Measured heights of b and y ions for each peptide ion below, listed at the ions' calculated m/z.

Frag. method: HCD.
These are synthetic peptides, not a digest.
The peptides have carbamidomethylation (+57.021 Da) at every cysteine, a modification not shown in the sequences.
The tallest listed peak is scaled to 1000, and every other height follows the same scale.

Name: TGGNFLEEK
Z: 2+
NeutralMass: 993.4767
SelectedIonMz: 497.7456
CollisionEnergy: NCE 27
mz: [836.4149, 893.4363, 159.0764, 518.2820, 665.3505, 147.1128, 405.1980, 276.1554, 779.3934, 216.0979, 330.1408, 447.2218, 477.2092, 590.2933, 390.2003, 418.7111, 719.3359, 333.1789]
rel_int: [1000, 854, 833, 577, 463, 418, 391, 350, 229, 212, 137, 92, 92, 89, 69, 59, 39, 21]
ion: ["y7", "y8", "b2", "y4", "y5", "y1", "y3", "y2", "y6", "b3", "b4", "y8(2+)", "b5", "b6", "y6(2+)", "y7(2+)", "b7", "y5(2+)"]

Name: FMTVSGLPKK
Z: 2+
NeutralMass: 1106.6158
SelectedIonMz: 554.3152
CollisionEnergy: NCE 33
mz: [829.5142, 629.3981, 372.2605, 279.1162, 728.4665, 380.1638, 147.1128, 542.3661, 960.5547, 415.2607, 480.7810, 275.2078, 485.3446, 364.7369, 479.2323, 315.2027, 736.3698, 566.2643, 833.4226]
rel_int: [1000, 601, 562, 326, 290, 162, 149, 135, 108, 66, 65, 37, 31, 16, 12, 8, 6, 5, 5]
ion: ["y8", "y6", "y3", "b2", "y7", "b3", "y1", "y5", "y9", "y8(2+)", "y9(2+)", "y2", "y4", "y7(2+)", "b4", "y6(2+)", "b7", "b5", "b8"]

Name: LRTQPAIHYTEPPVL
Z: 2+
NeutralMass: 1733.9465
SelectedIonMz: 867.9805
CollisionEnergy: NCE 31
mz: [425.2758, 1310.6852, 704.3726, 780.4727, 328.2231, 655.8462, 917.5316, 459.2694, 1080.5948, 802.4332, 591.3250, 540.8011, 499.2987, 1181.6426, 752.8990, 955.4883, 667.3886, 811.4385]
rel_int: [1000, 633, 248, 134, 126, 119, 112, 87, 78, 72, 59, 56, 51, 48, 44, 42, 39, 24]
ion: ["y4", "b11", "b12(2+)", "b7", "y3", "b11(2+)", "b8", "b8(2+)", "b9", "b14(2+)", "b10(2+)", "b9(2+)", "b4", "b10", "b13(2+)", "y8", "b6", "y14(2+)"]

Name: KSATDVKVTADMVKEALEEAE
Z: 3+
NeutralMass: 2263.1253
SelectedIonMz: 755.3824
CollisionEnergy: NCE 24
mz: [148.0604, 219.0975, 1023.5248, 1059.0433, 959.0035, 894.4822, 837.9402, 1068.5225, 558.7984, 503.2460, 802.4216, 737.9003, 602.3144, 918.4415, 477.1827, 624.3187, 673.8528, 348.1401, 1017.5099, 829.4778, 730.4094, 590.2668]
rel_int: [1000, 762, 733, 481, 455, 358, 299, 281, 197, 179, 173, 166, 157, 149, 141, 131, 122, 103, 94, 76, 72, 60]
ion: ["y1", "y2", "b19(2+)", "b20(2+)", "b18(2+)", "b17(2+)", "b16(2+)", "y20(2+)", "b11(2+)", "b5", "b15(2+)", "b14(2+)", "b6", "y8", "y4", "b12(2+)", "b13(2+)", "y3", "y9", "b8", "b7", "y5"]

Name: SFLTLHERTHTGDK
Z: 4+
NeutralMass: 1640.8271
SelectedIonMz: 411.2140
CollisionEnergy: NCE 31
mz: [540.7627, 647.8286, 597.3047, 147.1128, 469.9161, 432.2215, 360.8442, 472.2332, 235.1077, 420.2089, 398.5389, 319.1612, 704.3706, 262.1397, 943.4592, 407.7119, 814.4166, 658.3155, 1080.5181, 518.9390, 449.2395, 408.2158, 543.2905, 492.7667]
rel_int: [1000, 960, 641, 376, 361, 331, 266, 255, 237, 216, 173, 151, 121, 79, 74, 58, 47, 34, 32, 32, 25, 24, 15, 11]
ion: ["y9(2+)", "y11(2+)", "y10(2+)", "y1", "y12(3+)", "y11(3+)", "y9(3+)", "y8(2+)", "b2", "y4", "y10(3+)", "y3", "y12(2+)", "y2", "y8", "y7(2+)", "y7", "y6", "y9", "y13(3+)", "b4", "b10(3+)", "b9(2+)", "b8(2+)"]

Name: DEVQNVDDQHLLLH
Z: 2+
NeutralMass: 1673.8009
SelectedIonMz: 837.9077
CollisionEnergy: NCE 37
mz: [245.0768, 156.0768, 269.1608, 344.1452, 382.2449, 495.3289, 990.5003, 632.3879, 472.2038, 1203.6117, 875.4734, 685.3151, 1089.5687, 586.2467, 760.4464, 1180.4866]
rel_int: [1000, 758, 203, 165, 91, 88, 85, 73, 47, 46, 43, 35, 35, 32, 26, 21]
ion: ["b2", "y1", "y2", "b3", "y3", "y4", "y8", "y5", "b4", "y10", "y7", "b6", "y9", "b5", "y6", "b10"]

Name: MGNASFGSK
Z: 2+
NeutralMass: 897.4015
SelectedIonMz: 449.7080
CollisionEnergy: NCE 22
mz: [767.3682, 710.3468, 189.0692, 525.2667, 596.3038, 303.1122, 438.2347, 374.1493, 291.1663, 355.6770, 234.1448, 147.1128]
rel_int: [1000, 374, 240, 235, 215, 124, 61, 52, 45, 37, 25, 14]
ion: ["y8", "y7", "b2", "y5", "y6", "b3", "y4", "b4", "y3", "y7(2+)", "y2", "y1"]

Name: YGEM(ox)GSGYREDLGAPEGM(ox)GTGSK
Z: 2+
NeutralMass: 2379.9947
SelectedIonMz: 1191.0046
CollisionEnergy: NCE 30
mz: [879.3876, 1007.4462, 653.2923, 1235.5573, 950.4247, 1120.5303, 449.2354, 1502.6216, 1364.5999, 291.1663, 1728.7170, 596.2708, 782.3349, 147.1128, 1374.5631, 392.2140]
rel_int: [1000, 372, 202, 158, 155, 155, 146, 111, 95, 95, 67, 43, 42, 38, 37, 36]
ion: ["y9", "y11", "y7", "y13", "y10", "y12", "y5", "b14", "y14", "y3", "b16", "y6", "y8", "y1", "b12", "y4"]

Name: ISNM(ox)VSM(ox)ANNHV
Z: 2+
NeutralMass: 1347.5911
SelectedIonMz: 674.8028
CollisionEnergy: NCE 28
mz: [788.3356, 574.7448, 887.4040, 618.2608, 462.2017, 554.2681, 701.3035, 561.2701, 517.7233, 315.1663, 483.2310, 1034.4393, 255.1452, 201.1234, 616.2634, 1148.4823, 369.1881, 1235.5143, 795.3375, 648.3021, 866.3746, 1094.4604, 980.4176]
rel_int: [1000, 451, 419, 356, 302, 193, 174, 165, 141, 138, 132, 122, 83, 81, 74, 65, 63, 60, 25, 23, 19, 13, 12]
ion: ["y7", "y10(2+)", "y8", "y11(2+)", "b4", "y5", "y6", "b5", "y9(2+)", "b3", "y4", "y9", "y2", "b2", "b11(2+)", "y10", "y3", "y11", "b7", "b6", "b8", "b10", "b9"]

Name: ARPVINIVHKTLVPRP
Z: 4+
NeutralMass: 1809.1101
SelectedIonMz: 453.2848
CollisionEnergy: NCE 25
mz: [369.2245, 424.2667, 637.3906, 523.8271, 474.2929, 651.3937, 580.3649, 580.3691, 537.3508, 425.2628, 326.2005, 468.2929, 581.3770, 682.4246, 764.4777, 810.5196, 185.1159, 481.3049, 671.9195, 382.7425, 564.8536, 615.3775, 387.2485, 349.5538, 272.1717, 462.9575, 269.1790, 405.7634, 693.9326, 947.5785, 721.4537, 448.2821, 528.3312, 432.2767, 500.8062, 234.6501, 316.5310, 863.5461, 116.0706, 410.5874, 1046.6470]
rel_int: [1000, 829, 637, 531, 408, 404, 304, 304, 286, 242, 168, 124, 111, 108, 88, 82, 70, 69, 67, 65, 56, 51, 39, 36, 35, 33, 31, 28, 26, 24, 23, 23, 20, 17, 16, 16, 15, 14, 13, 8, 8]
ion: ["y3", "b4", "y11(2+)", "y9(2+)", "y8(2+)", "b6", "y15(3+)", "y10(2+)", "b5", "y11(3+)", "b6(2+)", "y4", "y5", "y6", "b7", "y7", "y3(2+)", "b13(3+)", "b12(2+)", "b7(2+)", "b10(2+)", "b11(2+)", "y10(3+)", "y9(3+)", "y2", "y12(3+)", "b5(2+)", "y7(2+)", "y12(2+)", "y8", "b13(2+)", "b12(3+)", "y14(3+)", "b8(2+)", "b9(2+)", "y4(2+)", "y8(3+)", "b8", "y1", "b11(3+)", "y9"]

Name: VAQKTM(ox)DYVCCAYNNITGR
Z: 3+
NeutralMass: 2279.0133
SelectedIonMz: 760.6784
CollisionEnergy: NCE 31
mz: [837.4213, 1228.5198, 908.4584, 1068.4891, 674.3580, 333.1881, 953.4397, 790.3763, 560.3151, 1052.5081, 232.1404, 175.1190, 171.1128, 477.2235, 446.2722, 1327.5881, 395.6918, 526.7577, 675.3494, 299.1714, 614.7635, 534.7482, 606.7730]
rel_int: [1000, 799, 729, 704, 703, 409, 348, 326, 321, 301, 193, 182, 170, 162, 151, 137, 108, 101, 100, 87, 81, 68, 60]
ion: ["y7", "y10", "y8", "y9", "y6", "y3", "b8", "b7", "y5", "b9", "y2", "y1", "b2", "b8(2+)", "y4", "y11", "b7(2+)", "b9(2+)", "b6", "b3", "y10(2+)", "y9(2+)", "b10(2+)"]

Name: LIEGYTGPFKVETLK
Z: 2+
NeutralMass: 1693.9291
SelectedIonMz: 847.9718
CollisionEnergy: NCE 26
mz: [734.8878, 1119.6409, 670.3665, 1018.5931, 227.1754, 1339.7256, 1468.7682, 147.1128, 961.5717, 361.2445, 791.4298, 260.1969, 490.2871, 356.2180, 560.3240, 1282.7042, 1334.6991, 576.3028, 641.8557, 413.2395, 589.3555, 1205.6565, 1548.8308, 677.3505, 1435.7467, 717.4505, 718.3770, 734.3719, 509.8002, 1106.5880, 864.5189, 978.4931]
rel_int: [1000, 478, 411, 397, 385, 222, 219, 205, 199, 185, 182, 126, 105, 103, 94, 88, 85, 82, 82, 81, 73, 62, 60, 59, 58, 52, 39, 36, 25, 19, 18, 17]
ion: ["y13(2+)", "y10", "y12(2+)", "y9", "b2", "y12", "y13", "y1", "y8", "y3", "y14(2+)", "y2", "y4", "b3", "y10(2+)", "y11", "b12", "b5", "y11(2+)", "b4", "y5", "b11", "b14", "b6", "b13", "y6", "b13(2+)", "b7", "y9(2+)", "b10", "y7", "b9"]

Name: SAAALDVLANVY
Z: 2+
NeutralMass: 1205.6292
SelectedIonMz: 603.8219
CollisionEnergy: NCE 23
mz: [182.0812, 1025.5626, 926.4942, 628.3301, 741.4141, 281.1496, 812.4512, 414.2347, 579.3137, 230.1135, 301.1506, 159.0764, 529.2617, 466.2296, 395.1925]
rel_int: [1000, 598, 557, 222, 209, 156, 151, 151, 132, 130, 128, 116, 90, 75, 57]
ion: ["y1", "b11", "b10", "b7", "b8", "y2", "b9", "b5", "y5", "b3", "b4", "b2", "b6", "y4", "y3"]